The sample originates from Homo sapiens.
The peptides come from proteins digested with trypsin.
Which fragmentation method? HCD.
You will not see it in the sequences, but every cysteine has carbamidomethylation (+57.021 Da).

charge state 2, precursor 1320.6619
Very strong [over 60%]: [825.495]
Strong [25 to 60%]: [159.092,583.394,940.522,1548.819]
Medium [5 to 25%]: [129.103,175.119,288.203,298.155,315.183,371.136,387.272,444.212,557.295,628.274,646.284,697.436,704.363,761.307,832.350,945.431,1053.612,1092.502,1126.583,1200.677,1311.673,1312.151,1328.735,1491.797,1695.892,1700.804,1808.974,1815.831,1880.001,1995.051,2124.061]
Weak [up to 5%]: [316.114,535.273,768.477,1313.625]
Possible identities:
1. DSWKEDALFGYQFLN[Deamidated]GANPVVLR, confident
Modifications: deamidation on N15; Mass error: +2.7 ppm; Share of listed intensity explained: 89%; Bonds covered: 18 of 22; Order not fixed by the main ion series: D1-W3, K4-E5, P19-V20
Fragment assignments:
175.119: y1
288.203: y2
387.272: y3
583.394: y5
697.436: y6
768.477: y7
825.495: y8
940.522: y9
1053.612: y10
1200.677: y11
1328.735: y12
1491.797: y13
1548.819: y14
1695.892: y15
1808.974: y16
1880.001: y17
1995.051: y18
1126.583: y20^2
646.284: b5
761.307: b6
832.350: b7
945.431: b8
1092.502: b9
1700.804: b14
1815.831: b15
371.136: b3-H2O
628.274: b5-H2O
1312.151: p-NH3^2
315.183: int. WK
316.114: int. EDA
444.212: int. KEDA
159.092: imm(W)